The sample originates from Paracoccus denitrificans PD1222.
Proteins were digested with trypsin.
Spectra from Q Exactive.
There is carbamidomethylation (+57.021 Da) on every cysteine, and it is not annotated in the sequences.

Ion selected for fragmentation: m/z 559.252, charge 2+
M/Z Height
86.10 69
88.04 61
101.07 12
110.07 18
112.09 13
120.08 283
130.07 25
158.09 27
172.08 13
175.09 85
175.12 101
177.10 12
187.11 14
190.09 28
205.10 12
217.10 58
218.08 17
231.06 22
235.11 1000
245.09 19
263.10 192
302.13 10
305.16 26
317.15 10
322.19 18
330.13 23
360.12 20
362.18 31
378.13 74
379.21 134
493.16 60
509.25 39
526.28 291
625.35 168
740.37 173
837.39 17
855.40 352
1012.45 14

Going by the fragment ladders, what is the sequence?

The precursor at m/z 559.252 with charge 2+ has a neutral mass of 1116.489 Da.

Start at 19.018 (water plus a proton) and follow the y series from the C-terminus:
y1 175.12: +156.10 = R
y2 322.19: +147.07 = F
y3 379.21: +57.02 = G
y4 526.28: +147.07 = F
y5 625.35: +99.07 = V
y6 740.37: +115.02 = D
y7 855.40: +115.03 = D
What remains between the final y ion and the whole peptide (MH+)? 262.10 = a gap that could be D + F, or M + M

b series from the N-terminal end, starting value H+ (1.007):
b2 263.10: +262.09 = a gap that could be D + F, or M + M
b3 378.13: +115.03 = D
b4 493.16: +115.03 = D

Result: [gap 262.09]DDVFGFR, incomplete where a mass is shown.

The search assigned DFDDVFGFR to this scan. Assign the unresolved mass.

DF accounts for the 262.09 gap (calc. 262.095).
Peptide mass: 1116.488 Da (calculated).

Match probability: 0.99
Identified fragments:
- 235.11: a_2
- 855.40: y_7
- 526.28: y_4
- 120.08: Imm-F
- 263.10: b_2
- 740.37: y_6
- 625.35: y_5
- 379.21: y_3
- 175.12: y_1
- 378.13: b_3
- 88.04: a_1
- 493.16: b_4
- 509.25: y_4-NH3
- 362.18: y_3-NH3
- 158.09: y_1-NH3
- 305.16: y_2-NH3
- 330.13: internal DDV
- 231.06: internal DD
- 360.12: b_3-H2O
- 245.09: b_2-H2O
- 322.19: y_2
- 837.39: y_7-H2O
- 112.09: Imm-R-NH3
- 205.10: internal FG
- 177.10: internal FG-CO